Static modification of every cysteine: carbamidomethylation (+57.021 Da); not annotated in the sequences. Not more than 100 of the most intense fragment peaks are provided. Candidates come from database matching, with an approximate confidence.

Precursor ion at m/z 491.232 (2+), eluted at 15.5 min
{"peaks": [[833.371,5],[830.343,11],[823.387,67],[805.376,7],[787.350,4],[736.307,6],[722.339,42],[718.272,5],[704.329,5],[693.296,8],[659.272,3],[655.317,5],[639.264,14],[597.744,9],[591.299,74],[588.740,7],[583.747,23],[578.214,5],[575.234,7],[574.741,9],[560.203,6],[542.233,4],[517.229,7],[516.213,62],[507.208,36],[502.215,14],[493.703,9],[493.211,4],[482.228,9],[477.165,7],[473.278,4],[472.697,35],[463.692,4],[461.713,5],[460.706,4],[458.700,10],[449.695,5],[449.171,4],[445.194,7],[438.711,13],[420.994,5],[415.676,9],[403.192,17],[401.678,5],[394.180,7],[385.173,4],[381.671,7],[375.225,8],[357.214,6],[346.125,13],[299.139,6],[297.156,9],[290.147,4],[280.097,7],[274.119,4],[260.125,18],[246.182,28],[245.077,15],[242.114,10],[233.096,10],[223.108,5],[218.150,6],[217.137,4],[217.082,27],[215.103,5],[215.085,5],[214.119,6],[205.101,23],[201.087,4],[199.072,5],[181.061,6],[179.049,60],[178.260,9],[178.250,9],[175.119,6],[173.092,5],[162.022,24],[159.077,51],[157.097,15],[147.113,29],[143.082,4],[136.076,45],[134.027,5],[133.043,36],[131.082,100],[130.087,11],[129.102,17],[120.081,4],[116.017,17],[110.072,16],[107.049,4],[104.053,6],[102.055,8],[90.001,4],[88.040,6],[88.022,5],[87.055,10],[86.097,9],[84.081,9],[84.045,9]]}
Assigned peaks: 131.08 [a(2)], 591.30 [y(5)], 823.39 [y(7)], 159.08 [b(2)], 722.34 [y(6)], 147.11 [y(1)], 246.18 [y(2)], 260.13 [b(3)], 129.10 [y(1)-H2O], 403.19 [y(7)-H2O++], 438.71 [y(8)-H2O++], 346.13 [internal-TDE], 130.09 [y(1)-NH3], 242.11 [b(3)-H2O], 84.08 [Imm-K-NH3], 84.05 [Imm-E-H2O], 482.23 [parent-H2O++], 375.23 [y(3)], 102.06 [Imm-E], 445.19 [internal-TDEV], 477.17 [internal-MTDE], 805.38 [y(7)-H2O], 357.21 [y(3)-H2O], 104.05 [Imm-M], 88.04 [Imm-D], 704.33 [y(6)-H2O], 718.27 [b(7)-H2O], 449.17 [internal-TMTD]
Sequence: SATMTDEVK
Chance of being right: 99%
Formula: C39H68N10O17S
Calculated monoisotopic mass: 980.4485 Da
Explained intensity: 42%
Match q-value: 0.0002
Protein match: Probable ATP-dependent RNA helicase DDX27 (DDX27, Q96GQ7)
Residues: 371-379
Order not fixed by the main ion series: S1-A2, T5-D6

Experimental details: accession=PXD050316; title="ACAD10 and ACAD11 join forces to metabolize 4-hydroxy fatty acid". The sample analysed here came from Homo sapiens. Recorded for this sample: material: cell lysate affinity pull-down; extract: anti-HA pull-down. The proteins were cleaved with trypsin. Note that the data were acquired on Orbitrap Fusion Lumos with HCD fragmentation.